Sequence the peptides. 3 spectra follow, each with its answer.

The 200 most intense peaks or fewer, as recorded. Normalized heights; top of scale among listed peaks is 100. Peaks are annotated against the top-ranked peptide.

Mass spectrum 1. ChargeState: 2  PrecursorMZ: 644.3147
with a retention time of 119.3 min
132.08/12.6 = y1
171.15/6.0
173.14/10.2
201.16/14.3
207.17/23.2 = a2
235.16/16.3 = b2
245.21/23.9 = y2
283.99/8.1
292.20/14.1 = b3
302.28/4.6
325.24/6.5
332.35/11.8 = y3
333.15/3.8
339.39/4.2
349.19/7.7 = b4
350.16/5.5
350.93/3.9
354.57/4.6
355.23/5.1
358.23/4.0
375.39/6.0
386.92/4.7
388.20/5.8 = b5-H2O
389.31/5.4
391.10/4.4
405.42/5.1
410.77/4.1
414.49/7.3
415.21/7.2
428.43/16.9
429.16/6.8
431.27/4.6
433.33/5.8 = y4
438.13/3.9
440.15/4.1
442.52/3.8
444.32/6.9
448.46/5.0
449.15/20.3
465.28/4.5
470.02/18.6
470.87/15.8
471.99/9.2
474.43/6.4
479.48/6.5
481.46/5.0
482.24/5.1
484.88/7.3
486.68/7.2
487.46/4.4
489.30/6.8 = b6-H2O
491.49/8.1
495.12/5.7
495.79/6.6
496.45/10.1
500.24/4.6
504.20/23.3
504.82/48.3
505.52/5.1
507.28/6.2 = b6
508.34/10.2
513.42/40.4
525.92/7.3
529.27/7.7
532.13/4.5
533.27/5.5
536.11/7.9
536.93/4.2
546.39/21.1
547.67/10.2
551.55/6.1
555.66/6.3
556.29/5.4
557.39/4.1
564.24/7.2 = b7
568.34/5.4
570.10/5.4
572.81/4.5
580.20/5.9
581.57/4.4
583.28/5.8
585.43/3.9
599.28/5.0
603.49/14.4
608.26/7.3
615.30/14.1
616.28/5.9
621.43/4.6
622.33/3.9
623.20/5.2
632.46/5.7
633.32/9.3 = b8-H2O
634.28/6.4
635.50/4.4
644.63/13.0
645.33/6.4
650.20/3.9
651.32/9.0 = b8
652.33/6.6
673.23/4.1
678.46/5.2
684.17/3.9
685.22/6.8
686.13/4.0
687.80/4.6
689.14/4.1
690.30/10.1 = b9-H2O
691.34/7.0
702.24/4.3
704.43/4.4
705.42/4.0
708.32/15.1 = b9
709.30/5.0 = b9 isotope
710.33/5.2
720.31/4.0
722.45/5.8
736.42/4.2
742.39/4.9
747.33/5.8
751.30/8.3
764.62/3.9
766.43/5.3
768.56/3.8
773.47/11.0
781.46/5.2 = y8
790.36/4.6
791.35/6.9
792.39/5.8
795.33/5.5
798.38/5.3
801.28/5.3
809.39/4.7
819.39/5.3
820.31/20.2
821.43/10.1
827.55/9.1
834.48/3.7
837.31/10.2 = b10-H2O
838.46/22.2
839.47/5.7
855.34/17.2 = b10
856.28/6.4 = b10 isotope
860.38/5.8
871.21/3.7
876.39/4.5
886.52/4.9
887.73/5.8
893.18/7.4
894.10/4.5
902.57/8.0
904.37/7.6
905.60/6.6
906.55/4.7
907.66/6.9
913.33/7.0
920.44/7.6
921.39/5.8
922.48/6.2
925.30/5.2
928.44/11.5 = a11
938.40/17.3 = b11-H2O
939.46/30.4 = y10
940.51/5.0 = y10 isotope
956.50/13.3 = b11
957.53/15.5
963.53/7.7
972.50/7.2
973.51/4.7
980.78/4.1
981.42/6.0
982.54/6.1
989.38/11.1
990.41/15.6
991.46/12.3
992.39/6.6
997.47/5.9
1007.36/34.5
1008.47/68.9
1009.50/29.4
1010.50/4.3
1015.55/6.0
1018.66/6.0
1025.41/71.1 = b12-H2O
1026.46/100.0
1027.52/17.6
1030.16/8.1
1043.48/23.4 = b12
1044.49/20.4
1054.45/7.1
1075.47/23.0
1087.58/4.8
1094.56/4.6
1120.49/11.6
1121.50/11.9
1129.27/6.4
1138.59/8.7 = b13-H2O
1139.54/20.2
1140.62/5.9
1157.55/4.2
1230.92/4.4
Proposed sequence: SFGGGTGSGFTSLL
Confidence: 99%
Mass error: +0.4 ppm; Share of listed intensity explained: 21%; Residues the ladder does not order: S1-F2, G5-T6

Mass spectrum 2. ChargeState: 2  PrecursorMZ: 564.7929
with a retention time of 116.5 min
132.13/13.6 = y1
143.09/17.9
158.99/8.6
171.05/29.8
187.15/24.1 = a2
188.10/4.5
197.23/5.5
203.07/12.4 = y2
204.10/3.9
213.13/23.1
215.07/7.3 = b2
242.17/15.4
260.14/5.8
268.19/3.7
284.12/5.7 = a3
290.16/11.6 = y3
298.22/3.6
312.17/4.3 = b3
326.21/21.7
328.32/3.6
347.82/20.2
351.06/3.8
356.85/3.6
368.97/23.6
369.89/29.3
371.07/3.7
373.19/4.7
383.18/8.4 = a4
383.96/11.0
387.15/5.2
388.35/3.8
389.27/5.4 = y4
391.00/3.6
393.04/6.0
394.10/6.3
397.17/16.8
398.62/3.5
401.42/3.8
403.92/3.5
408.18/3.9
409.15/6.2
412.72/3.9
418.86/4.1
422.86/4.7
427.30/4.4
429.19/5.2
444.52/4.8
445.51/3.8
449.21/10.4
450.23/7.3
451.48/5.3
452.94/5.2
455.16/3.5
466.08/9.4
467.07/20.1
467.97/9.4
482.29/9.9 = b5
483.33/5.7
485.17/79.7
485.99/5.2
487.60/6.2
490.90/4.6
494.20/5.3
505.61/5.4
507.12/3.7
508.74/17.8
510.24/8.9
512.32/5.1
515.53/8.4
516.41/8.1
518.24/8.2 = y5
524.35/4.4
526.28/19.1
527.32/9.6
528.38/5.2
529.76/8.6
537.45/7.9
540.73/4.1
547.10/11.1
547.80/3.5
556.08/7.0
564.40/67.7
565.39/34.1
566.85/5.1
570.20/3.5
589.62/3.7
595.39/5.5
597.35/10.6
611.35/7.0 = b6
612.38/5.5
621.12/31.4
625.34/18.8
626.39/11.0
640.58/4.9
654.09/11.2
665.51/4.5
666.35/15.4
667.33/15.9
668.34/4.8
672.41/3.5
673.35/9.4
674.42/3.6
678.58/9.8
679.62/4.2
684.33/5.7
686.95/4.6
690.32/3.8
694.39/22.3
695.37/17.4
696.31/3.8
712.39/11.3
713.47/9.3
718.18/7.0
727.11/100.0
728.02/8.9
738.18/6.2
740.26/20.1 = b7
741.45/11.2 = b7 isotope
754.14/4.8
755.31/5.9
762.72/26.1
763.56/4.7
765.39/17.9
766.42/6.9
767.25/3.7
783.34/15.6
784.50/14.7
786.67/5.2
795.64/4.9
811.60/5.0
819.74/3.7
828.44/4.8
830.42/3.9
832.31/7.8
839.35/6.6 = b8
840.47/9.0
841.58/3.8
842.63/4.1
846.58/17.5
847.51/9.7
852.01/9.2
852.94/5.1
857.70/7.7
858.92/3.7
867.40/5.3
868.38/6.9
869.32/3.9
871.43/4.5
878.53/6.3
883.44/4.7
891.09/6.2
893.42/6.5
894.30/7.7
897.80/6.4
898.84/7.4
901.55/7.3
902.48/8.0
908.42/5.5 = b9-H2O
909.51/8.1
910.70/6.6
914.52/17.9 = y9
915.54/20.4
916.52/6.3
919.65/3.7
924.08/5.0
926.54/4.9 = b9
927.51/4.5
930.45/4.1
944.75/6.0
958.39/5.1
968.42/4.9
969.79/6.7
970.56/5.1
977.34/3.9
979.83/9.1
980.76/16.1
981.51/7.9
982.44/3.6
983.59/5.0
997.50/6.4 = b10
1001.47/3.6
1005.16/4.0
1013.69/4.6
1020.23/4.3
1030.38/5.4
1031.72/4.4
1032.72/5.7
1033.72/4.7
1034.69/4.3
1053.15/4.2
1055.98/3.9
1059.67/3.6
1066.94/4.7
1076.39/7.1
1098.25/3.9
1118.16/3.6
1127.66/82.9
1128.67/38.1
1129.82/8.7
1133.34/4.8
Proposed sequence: DVPVAEEVSAL
Confidence: 90%
Mass error: +0.2 ppm; Share of listed intensity explained: 10%; Residues the ladder does not order: D1-V2, V4-A5

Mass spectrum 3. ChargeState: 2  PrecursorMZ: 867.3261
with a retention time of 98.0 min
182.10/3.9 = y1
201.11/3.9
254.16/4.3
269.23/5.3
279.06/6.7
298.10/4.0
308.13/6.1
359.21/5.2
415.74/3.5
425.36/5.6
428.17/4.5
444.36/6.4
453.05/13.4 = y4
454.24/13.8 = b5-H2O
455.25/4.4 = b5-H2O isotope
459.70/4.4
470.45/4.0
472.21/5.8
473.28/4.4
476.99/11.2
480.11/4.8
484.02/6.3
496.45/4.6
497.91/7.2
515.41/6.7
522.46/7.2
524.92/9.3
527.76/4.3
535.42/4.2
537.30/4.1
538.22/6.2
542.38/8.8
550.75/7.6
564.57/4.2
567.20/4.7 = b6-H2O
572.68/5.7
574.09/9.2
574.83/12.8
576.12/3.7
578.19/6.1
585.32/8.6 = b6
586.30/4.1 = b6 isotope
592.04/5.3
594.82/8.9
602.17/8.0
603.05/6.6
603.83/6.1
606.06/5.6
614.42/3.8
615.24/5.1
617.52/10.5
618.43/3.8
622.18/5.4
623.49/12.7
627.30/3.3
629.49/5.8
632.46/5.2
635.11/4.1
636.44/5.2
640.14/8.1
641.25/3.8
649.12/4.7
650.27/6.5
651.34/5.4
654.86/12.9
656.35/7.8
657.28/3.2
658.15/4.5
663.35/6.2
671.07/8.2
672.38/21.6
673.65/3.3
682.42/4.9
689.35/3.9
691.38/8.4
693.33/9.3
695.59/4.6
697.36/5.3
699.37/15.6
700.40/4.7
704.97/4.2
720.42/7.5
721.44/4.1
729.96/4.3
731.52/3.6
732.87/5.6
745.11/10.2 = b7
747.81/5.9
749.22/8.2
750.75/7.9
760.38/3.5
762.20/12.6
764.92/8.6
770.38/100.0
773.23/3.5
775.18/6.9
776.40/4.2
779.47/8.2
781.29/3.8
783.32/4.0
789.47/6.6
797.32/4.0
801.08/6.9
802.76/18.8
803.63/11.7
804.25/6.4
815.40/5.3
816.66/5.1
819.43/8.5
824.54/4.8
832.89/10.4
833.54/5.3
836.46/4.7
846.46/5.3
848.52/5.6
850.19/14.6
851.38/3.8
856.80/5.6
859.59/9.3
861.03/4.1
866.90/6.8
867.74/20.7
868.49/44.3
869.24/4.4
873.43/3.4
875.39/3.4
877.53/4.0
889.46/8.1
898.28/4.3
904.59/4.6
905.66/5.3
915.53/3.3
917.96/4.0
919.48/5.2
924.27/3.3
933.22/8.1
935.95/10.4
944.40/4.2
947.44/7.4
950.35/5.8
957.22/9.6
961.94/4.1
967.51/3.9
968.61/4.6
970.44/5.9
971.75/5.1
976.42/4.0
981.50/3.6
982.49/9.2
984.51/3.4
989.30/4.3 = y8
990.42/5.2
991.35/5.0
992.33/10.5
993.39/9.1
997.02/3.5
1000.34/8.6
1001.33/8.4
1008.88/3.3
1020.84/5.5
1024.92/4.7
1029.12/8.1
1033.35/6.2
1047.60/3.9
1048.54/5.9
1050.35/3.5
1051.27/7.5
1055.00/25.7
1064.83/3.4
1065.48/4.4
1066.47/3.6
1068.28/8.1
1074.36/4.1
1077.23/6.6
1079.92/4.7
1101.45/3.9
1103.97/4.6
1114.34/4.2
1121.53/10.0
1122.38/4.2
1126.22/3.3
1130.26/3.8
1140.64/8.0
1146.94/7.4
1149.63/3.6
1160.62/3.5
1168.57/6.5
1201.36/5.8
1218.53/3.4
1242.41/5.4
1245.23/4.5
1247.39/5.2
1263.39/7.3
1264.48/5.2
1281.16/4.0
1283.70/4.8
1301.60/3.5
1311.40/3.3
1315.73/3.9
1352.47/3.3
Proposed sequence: DGGELLC(+57.02)C(+57.02)DTC(+57.02)PSSY
Confidence: 90%
Mass error: -0.1 ppm; Share of listed intensity explained: 5%; Residues the ladder does not order: D1-L6, C8-C11, P12-S14

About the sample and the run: Sample origin: Homo sapiens. BioID proximity labelling with FOPNL as bait was used to find proteins near the centrosomal pool of FOPNL in human cells. Centrosome-nucleus complexes from Flp-In HEK293 cells expressing myc-BirA-FOPNL or myc-BirA alone were purified on streptavidin and analysed by label-free LC-MS/MS, with 2 and 3 replicates respectively. The sample: strain: HEK293 Flp-In T-REx; material: centrosome-nucleus complexes; extract: streptavidin pull-down (BioID). The proteins underwent trypsin digestion. Measured on Orbitrap Fusion (CID). The fragment scans are low resolution (about ±0.5 m/z).